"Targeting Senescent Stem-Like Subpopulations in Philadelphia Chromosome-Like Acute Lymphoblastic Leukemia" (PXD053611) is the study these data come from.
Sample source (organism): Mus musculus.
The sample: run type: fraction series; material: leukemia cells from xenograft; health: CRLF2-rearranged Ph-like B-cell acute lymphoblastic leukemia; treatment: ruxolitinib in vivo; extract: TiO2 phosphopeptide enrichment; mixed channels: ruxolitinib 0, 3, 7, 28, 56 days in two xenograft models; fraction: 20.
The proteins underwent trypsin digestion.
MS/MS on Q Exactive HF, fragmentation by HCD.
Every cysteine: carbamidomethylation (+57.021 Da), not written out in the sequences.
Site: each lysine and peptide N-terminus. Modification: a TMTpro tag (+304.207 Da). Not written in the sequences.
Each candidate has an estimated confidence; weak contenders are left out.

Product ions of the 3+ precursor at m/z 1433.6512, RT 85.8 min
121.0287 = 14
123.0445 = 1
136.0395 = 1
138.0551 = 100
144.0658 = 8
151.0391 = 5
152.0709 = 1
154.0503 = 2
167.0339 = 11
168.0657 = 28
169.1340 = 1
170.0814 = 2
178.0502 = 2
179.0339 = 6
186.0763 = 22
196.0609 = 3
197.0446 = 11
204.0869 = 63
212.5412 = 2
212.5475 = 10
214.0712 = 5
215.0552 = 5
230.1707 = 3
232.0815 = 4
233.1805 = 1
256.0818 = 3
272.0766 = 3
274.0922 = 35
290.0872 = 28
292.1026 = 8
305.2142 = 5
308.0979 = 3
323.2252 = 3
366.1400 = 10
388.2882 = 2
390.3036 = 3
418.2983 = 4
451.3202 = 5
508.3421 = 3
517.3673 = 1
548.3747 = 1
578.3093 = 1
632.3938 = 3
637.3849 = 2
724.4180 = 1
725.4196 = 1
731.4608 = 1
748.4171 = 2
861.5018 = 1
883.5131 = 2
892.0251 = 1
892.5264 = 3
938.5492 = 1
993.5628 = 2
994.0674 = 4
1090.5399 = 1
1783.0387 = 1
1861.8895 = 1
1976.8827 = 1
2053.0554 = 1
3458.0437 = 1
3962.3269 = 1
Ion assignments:
y1: 451.32
y2: 508.34
y3: 637.38
y4: 724.42
y6: 938.55
b1: 418.30
b2: 517.37
b3: 632.39
b4: 731.46
a1: 390.30
ox HexNAc fragment: 138.06
ox HexNAc fragment: 144.07
ox HexNAc-2H2O: 168.07
ox HexNAc-H2O: 186.08
ox HexNAc: 204.09
ox HexHexNAc: 366.14
Y0(2+): 892.03
Y1(2+): 993.56
Y0: 1783.04
whole tag: 305.21
Y0(2+) M+1: 892.53
Peptide call: IVDVNLTSEGK, glycosylated (about 2515 Da of glycan, composition uncertain), taking the precursor as the M+1 isotope peak
Confidence: 90%
Measured neutral mass: 4297.932 Da